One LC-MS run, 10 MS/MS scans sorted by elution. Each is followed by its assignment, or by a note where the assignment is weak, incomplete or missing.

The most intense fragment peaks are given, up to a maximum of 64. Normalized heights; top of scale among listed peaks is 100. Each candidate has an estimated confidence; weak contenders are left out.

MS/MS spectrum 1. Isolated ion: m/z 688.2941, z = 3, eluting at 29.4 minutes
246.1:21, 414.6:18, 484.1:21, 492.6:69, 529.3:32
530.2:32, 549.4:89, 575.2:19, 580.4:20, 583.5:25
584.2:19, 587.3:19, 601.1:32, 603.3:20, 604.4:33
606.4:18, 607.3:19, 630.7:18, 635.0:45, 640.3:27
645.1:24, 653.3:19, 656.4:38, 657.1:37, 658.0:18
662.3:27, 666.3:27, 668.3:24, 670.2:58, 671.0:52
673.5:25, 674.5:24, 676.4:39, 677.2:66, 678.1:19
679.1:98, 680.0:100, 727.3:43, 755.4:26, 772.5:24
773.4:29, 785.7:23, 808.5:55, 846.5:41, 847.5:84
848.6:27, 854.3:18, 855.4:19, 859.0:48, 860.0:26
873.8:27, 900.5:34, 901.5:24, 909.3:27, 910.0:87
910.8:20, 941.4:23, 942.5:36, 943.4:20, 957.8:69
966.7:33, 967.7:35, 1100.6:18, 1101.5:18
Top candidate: MNTTYTITGM[+15.9949]TC[+57.0215]EHC[+57.0215]VK
How sure: 0.90
Bonds covered: 6 of 16; Neutral mass: 2061.860 Da
Annotation:
- 246.1: y2 or b2
- 492.6: b9 2+
- 676.4: y11 2+
- 727.3: y12 2+
- 808.5: y13 2+
- 859.0: y14 2+
- 909.3: b15 2+ or y15 2+
- 966.7: y16 2+

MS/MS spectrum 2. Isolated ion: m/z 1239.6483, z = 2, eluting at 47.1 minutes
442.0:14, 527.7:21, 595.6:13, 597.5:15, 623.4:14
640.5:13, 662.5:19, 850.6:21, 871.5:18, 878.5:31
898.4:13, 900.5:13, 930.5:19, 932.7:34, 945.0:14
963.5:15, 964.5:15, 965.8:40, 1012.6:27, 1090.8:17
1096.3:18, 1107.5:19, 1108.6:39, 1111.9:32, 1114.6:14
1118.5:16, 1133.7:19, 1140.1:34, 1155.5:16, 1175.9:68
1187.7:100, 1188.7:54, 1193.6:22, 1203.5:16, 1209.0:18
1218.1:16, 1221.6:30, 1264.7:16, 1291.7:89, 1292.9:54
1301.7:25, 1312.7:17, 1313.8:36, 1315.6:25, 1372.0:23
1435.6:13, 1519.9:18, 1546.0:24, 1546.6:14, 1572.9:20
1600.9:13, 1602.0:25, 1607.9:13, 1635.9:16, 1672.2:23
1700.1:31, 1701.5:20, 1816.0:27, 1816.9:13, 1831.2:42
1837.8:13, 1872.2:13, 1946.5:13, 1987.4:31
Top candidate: SAPTC[+57.0215]RPTHVALPIVVMGVC[+57.0215]GAGK
How sure: 0.90
Bonds covered: 8 of 23; Neutral mass: 2477.282 Da
Annotation:
- 850.6: b16 2+
- 871.5: b8
- 878.5: y9
- 1090.8: y11
- 1107.5: b10
- 1187.7: y12
- 1188.7: y12 iso1
- 1291.7: b12
- 1292.9: b12 iso1
- 1372.0: y14
- 1600.9: b15
- 1607.9: y16
- 1700.1: b16
- 1831.2: b17
- 1987.4: b19

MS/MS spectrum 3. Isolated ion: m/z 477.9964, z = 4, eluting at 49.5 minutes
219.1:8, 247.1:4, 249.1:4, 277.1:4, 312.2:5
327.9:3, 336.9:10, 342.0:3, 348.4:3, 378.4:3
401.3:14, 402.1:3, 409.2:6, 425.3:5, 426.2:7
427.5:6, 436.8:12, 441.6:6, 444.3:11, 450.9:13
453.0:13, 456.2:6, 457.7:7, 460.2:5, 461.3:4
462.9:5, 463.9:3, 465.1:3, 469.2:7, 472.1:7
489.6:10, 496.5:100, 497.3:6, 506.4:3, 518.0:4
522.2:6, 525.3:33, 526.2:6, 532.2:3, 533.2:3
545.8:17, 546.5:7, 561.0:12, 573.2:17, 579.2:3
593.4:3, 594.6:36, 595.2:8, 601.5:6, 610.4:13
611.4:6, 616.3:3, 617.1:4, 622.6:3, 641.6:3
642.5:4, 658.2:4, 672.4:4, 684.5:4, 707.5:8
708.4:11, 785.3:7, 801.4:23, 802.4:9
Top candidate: GATDVVM[+15.9949]EVSSHALALHR
How sure: 0.99
Bonds covered: 9 of 17; Neutral mass: 1907.956 Da
Annotation:
- 312.2: y2
- 425.3: y3
- 444.3: b5
- 453.0: y8 2+
- 489.6: y13 3+
- 496.5: y9 2+ or y4
- 525.3: b6-H2O
- 526.2: b6-H2O iso1
- 545.8: y10 2+
- 561.0: y15 3+
- 594.6: y16 3+
- 610.4: y11 2+
- 707.5: b14 2+
- 801.4: b8-H2O
- 802.4: b8-H2O iso1

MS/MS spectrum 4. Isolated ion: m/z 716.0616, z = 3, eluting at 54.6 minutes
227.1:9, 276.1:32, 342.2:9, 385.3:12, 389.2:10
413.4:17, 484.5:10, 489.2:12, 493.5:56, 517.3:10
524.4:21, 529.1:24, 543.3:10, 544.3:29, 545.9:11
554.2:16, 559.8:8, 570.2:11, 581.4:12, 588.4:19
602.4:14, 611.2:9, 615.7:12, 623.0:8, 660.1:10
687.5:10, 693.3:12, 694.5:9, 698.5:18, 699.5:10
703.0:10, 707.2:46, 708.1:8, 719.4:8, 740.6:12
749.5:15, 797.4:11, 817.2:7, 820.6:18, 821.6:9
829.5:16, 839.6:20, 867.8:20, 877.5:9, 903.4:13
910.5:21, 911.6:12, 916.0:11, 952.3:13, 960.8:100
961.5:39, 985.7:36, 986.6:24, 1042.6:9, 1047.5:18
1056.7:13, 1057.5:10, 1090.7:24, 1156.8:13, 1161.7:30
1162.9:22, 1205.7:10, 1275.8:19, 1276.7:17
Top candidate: LLDAGADVHVVAPNSGIQLTR
How sure: 0.99
Bonds covered: 8 of 20; Neutral mass: 2145.163 Da
Annotation:
- 276.1: y2
- 385.3: a4
- 389.2: y3
- 413.4: b4
- 493.5: y9 2+
- 517.3: y4
- 529.1: y10 2+
- 545.9: b11 2+
- 559.8: y16 3+
- 581.4: b12 2+
- 867.8: y17 2+
- 960.8: y19 2+
- 985.7: y9
- 1056.7: y10
- 1057.5: y10 iso1
- 1090.7: b11
- 1161.7: b12
- 1162.9: b12 iso1

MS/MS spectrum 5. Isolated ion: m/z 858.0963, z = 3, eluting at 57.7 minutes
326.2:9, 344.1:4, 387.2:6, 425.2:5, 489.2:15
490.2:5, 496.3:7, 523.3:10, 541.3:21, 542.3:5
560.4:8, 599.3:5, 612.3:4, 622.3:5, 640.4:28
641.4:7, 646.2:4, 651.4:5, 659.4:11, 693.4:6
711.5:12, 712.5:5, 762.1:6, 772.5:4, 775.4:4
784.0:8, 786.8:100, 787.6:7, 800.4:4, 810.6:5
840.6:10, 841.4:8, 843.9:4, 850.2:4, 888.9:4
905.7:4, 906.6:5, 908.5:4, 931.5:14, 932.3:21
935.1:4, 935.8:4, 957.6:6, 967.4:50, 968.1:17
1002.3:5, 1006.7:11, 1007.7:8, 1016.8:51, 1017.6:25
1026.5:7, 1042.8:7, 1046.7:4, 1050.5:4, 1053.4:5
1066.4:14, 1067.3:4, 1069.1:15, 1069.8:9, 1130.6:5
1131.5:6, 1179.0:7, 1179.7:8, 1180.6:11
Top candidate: SGAPEVVAPVYSHVEYDIVAGEQR
How sure: 0.99
Bonds covered: 11 of 23; Neutral mass: 2571.267 Da
Annotation:
- 489.2: y4
- 490.2: y4 iso1
- 523.3: b6-H2O
- 541.3: b6
- 560.4: y5
- 640.4: b7
- 659.4: y6
- 693.4: b8-H2O
- 711.5: b8
- 712.5: b8 iso1
- 762.1: b15 2+
- 772.5: y7
- 786.8: y21 3+
- 931.5: y16 2+
- 957.6: b18 2+
- 967.4: y17 2+
- 1016.8: y18 2+
- 1050.5: y9
- 1066.4: y19 2+
- 1130.6: y20 2+

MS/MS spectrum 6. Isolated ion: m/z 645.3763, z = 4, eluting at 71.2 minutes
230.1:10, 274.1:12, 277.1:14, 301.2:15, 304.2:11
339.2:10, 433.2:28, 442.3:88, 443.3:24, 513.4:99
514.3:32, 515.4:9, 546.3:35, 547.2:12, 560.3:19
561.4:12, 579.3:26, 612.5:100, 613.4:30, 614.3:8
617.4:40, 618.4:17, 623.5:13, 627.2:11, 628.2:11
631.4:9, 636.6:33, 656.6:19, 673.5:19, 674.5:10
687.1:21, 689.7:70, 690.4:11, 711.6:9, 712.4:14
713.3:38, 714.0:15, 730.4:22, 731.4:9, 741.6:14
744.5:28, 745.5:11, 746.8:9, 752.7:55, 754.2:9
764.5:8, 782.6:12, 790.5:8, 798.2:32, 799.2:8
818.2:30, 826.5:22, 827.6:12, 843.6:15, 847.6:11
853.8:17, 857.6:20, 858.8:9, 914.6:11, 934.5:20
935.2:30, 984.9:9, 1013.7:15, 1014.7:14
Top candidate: LVGPIAGGIHAAVPDLLSADVVAPGLR
How sure: 0.90
Bonds covered: 7 of 26; Neutral mass: 2577.476 Da
Annotation:
- 442.3: y4
- 443.3: y4 iso1
- 513.4: y5
- 514.3: y5 iso1
- 612.5: y6
- 613.4: y6 iso1
- 711.6: y7
- 741.6: b16 2+
- 798.2: b17 2+
- 826.5: y8
- 827.6: y8 iso1
- 934.5: b20 2+

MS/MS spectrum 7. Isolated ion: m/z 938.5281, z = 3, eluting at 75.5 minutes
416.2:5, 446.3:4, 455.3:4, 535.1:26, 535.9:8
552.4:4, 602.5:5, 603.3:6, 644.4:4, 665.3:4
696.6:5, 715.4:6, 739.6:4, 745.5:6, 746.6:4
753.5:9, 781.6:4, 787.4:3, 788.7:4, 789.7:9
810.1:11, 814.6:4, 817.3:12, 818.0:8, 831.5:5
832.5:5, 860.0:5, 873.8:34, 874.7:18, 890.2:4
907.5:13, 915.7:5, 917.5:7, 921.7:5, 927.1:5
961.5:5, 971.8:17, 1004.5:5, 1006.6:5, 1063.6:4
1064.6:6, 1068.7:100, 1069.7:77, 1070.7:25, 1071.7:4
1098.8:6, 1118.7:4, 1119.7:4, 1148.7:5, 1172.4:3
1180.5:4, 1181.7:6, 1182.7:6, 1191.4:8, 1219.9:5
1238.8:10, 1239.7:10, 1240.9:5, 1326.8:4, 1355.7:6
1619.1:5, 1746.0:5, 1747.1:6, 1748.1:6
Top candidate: GYLGLLKPFGAM[+15.9949]VLVGLPPEGLEISAR
How sure: 0.90
Bonds covered: 4 of 26; Neutral mass: 2812.562 Da
Annotation:
- 446.3: y4
- 535.1: y10 2+
- 788.7: b15 2+
- 814.6: a8
- 817.3: b16 2+
- 873.8: b17 2+
- 971.8: y9 or b9-H2O
- 1068.7: y10
- 1069.7: y10 iso1
- 1181.7: y11
- 1182.7: y11 iso1
- 1238.8: y12
- 1746.0: b17
- 1747.1: b17 iso1

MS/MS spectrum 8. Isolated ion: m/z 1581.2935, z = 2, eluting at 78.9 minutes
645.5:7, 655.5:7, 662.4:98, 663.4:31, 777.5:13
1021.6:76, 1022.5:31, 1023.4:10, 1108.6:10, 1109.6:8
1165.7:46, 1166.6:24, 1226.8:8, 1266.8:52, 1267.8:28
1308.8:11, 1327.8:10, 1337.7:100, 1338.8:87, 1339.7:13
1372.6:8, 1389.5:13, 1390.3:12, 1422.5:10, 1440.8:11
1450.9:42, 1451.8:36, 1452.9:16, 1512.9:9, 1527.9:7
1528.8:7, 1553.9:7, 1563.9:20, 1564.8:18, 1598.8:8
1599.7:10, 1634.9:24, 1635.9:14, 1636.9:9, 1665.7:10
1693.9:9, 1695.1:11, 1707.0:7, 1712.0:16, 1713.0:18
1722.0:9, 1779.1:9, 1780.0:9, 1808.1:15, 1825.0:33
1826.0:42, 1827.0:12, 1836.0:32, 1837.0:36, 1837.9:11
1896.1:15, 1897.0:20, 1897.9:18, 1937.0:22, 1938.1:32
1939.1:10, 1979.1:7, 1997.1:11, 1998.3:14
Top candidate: AEAIPSDLIEWTGGSALIATGSPFDPVQYR
How sure: 0.99
Bonds covered: 15 of 29; Neutral mass: 3160.572 Da
Annotation:
- 645.5: y5-NH3
- 662.4: y5
- 663.4: y5 iso1
- 777.5: y6
- 1021.6: y8
- 1022.5: y8 iso1
- 1108.6: y9
- 1109.6: y9 iso1
- 1165.7: y10
- 1166.6: y10 iso1
- 1266.8: y11
- 1267.8: y11 iso1
- 1308.8: b12-H2O
- 1337.7: y12
- 1338.8: y12 iso1
- 1389.5: y26 2+
- 1440.8: b14
- 1450.9: y13
- 1451.8: y13 iso1
- 1527.9: b15
- 1528.8: b15 iso1
- 1563.9: y14
- 1564.8: y14 iso1
- 1598.8: b16
- 1599.7: b16 iso1
- 1634.9: y15
- 1635.9: y15 iso1
- 1693.9: b17-H2O
- 1695.1: b17-H2O iso1
- 1712.0: b17
- 1713.0: b17 iso1
- 1722.0: y16
- 1779.1: y17
- 1780.0: y17 iso1
- 1825.0: b18
- 1826.0: b18 iso1
- 1836.0: y18
- 1837.0: y18 iso1
- 1896.1: b19
- 1897.0: b19 iso1
- 1937.0: y19
- 1938.1: y19 iso1
- 1979.1: b20-H2O
- 1997.1: b20
- 1998.3: b20 iso1

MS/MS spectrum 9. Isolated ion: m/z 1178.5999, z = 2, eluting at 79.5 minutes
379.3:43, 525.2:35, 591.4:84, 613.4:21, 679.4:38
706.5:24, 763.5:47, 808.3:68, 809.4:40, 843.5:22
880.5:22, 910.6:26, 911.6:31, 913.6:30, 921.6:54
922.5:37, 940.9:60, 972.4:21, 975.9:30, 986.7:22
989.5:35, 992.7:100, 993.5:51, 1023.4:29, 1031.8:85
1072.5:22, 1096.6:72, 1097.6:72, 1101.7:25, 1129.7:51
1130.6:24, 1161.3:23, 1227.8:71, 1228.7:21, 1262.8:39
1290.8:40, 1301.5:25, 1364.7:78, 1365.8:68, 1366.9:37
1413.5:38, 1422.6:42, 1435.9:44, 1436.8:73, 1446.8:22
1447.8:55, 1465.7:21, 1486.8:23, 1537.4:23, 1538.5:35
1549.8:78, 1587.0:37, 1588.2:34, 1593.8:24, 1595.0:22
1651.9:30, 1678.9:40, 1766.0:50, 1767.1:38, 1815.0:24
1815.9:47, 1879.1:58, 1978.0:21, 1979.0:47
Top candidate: DVTILHELAHMWFGDLVTMK
How sure: 0.99
Bonds covered: 13 of 19; Neutral mass: 2355.185 Da
Annotation:
- 379.3: y3
- 591.4: y5
- 679.4: b6
- 706.5: y6
- 763.5: y7
- 808.3: b7
- 809.4: b7 iso1
- 910.6: y8
- 921.6: b8
- 922.5: b8 iso1
- 992.7: b9
- 993.5: b9 iso1
- 1096.6: y9
- 1101.7: a10
- 1129.7: b10
- 1130.6: b10 iso1
- 1227.8: y10
- 1228.7: y10 iso1
- 1364.7: y11
- 1365.8: y11 iso1
- 1435.9: y12
- 1446.8: b12
- 1593.8: b13
- 1595.0: b13 iso1
- 1766.0: b15
- 1767.1: b15 iso1
- 1815.0: y15
- 1879.1: b16
- 1978.0: b17

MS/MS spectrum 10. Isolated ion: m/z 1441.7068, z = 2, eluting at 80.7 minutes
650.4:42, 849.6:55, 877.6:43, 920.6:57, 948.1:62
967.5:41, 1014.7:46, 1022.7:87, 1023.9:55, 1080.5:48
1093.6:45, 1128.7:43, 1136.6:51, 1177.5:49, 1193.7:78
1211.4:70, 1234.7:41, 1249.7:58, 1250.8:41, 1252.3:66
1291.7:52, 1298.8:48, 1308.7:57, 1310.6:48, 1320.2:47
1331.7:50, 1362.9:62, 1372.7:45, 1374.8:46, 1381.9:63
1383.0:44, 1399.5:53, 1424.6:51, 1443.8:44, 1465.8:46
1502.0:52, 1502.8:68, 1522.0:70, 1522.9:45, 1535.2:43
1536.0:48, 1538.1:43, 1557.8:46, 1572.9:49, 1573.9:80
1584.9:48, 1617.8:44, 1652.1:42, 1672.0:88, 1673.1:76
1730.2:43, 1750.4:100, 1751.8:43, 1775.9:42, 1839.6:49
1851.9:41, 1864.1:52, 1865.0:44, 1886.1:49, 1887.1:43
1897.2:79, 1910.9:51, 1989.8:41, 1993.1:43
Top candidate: VHTDEETGQTIVAGMGELHLDVFIDR
How sure: 0.60
Neutral mass: 2881.399 Da
Annotation:
- 877.6: y7
- 1014.7: y8
- 1193.7: b11-H2O
- 1310.6: b12
- 1381.9: b13
- 1383.0: b13 iso1
- 1502.0: y13
- 1572.9: y14
- 1672.0: y15
- 1673.1: y15 iso1
- 1886.1: y17
- 1887.1: y17 iso1

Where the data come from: This sample is of Cutibacterium granulosum DSM 20700 origin. Digest: trypsin. Spectra from Orbitrap Fusion Lumos, fragmentation method CID. Fragment m/z values are accurate only to about 0.5.